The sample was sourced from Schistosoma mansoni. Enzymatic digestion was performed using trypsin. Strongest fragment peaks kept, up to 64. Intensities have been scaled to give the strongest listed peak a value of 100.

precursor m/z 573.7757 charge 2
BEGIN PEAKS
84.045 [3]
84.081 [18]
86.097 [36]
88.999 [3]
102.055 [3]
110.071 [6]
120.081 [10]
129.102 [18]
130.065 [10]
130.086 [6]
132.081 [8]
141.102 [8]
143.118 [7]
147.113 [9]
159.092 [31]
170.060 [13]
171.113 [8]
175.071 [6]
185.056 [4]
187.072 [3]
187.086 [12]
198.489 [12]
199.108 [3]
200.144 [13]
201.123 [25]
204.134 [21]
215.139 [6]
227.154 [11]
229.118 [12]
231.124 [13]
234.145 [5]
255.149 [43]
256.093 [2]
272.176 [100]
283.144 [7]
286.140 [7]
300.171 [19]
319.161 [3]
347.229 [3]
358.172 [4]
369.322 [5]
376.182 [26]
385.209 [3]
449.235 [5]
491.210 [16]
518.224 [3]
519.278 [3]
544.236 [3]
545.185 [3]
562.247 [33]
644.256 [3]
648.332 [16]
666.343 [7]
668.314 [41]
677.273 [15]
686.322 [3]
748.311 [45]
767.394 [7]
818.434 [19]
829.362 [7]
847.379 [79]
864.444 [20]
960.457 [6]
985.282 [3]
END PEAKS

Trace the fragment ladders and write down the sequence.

Taking the precursor at m/z 573.7757 with its charge of 2+, we get a neutral mass of 1145.537 Da.

In the y series, reading runs from the C-terminus and begins at water plus a proton (19.018):
y1 147.113: +128.095 = K
y2 204.134: +57.021 = G
y3 319.161: +115.027 = D
y4 376.182: +57.021 = G
y5 491.210: +115.028 = D
y6 562.247: +71.037 = A
y7 677.273: +115.026 = D
y8 748.311: +71.038 = A
y9 847.379: +99.068 = V
y10 960.457: +113.078 = L/I
From the end of the y ladder to the whole peptide (MH+): 186.09 = W

Matched to WIVADADGDGK, 1145.535 Da calc. The steps do not tell L from I, so the letters chosen there are not shown by the ladders.

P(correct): 99%
Assignments: {"84.08": "immonium K-NH3", "86.10": "immonium L/I", "129.10": "y1-H2O", "130.09": "y1-NH3", "143.12": "int VA-CO", "147.11": "y1", "159.09": "immonium W", "171.11": "int VA", "187.07": "int AD", "204.13": "y2", "272.18": "a2", "286.14": "int VAD", "300.17": "b2", "319.16": "y3", "358.17": "y4-H2O", "376.18": "y4", "491.21": "y5", "544.24": "y6-H2O", "562.25": "y6", "677.27": "y7", "748.31": "y8", "829.36": "y9-H2O", "847.38": "y9", "960.46": "y10"}
Another precursor seems to contribute: DSAFKHPAPTFGDLSK (3+, m/z 573.29): y2 234.15, y3 347.23, y5 519.28, y6 666.34, b6 686.32, y7 767.39, y8 864.44